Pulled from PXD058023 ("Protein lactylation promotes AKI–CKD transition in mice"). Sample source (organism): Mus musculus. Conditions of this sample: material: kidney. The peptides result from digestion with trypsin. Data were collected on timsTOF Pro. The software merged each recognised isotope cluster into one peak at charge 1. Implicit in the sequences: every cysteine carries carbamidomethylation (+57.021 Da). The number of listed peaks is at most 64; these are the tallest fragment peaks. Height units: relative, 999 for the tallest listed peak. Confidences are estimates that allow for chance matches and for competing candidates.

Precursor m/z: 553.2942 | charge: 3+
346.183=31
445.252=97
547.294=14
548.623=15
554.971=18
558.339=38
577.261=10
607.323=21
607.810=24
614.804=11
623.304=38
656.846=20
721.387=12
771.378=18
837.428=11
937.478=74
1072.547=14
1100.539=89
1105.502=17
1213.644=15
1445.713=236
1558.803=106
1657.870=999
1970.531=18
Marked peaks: 346.183 (y3 +GNR), 445.252 (y4 +V), 558.339 (y5 +L), 623.304 (y11^2+), 1445.713 (y12 +K(lac)), 1558.803 (y13 +L), 937.478 (b8), 1100.539 (b9 +Y), 607.323 (b10^2+ +L), 656.846 (b11^2+ +V), 771.378 (y13-17^2+), 1072.547 (a9), 547.294 (precursor-18^3+), 1657.870 (precursor)
Suggested sequence: VLK(lac)SHGQDYLVGNR
Probability: 0.75
Observed mass: 1656.861 Da